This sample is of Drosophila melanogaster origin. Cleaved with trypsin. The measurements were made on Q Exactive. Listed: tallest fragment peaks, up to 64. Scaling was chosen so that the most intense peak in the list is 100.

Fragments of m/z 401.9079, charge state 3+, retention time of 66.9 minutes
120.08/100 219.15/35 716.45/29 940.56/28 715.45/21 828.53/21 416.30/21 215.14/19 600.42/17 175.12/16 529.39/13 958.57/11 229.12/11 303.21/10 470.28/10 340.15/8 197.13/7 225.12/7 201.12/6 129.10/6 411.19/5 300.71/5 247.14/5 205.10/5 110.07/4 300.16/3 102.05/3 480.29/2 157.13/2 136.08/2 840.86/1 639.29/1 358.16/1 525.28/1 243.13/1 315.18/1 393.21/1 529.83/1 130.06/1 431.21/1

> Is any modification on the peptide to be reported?
Modifications to report: none.

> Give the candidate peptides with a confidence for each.
FVELDALIKR [99%]

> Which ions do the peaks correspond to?
Imm-F at 120.08; a(2) at 219.15; y(6) at 715.45; y(7) at 828.53; y(3) at 416.30; internal EL-CO at 215.14; y(5) at 600.42; y(1) at 175.12; y(4) at 529.39; internal VE at 229.12; y(2) at 303.21; y(8)-H2O^2 at 470.28; internal ELD-H2O at 340.15; internal EL-H2O at 225.12; internal VE-CO at 201.12; y(5)^2 at 300.71; b(2) at 247.14; internal LDA at 300.16; Imm-E at 102.05; internal ELD at 358.16; internal EL at 243.13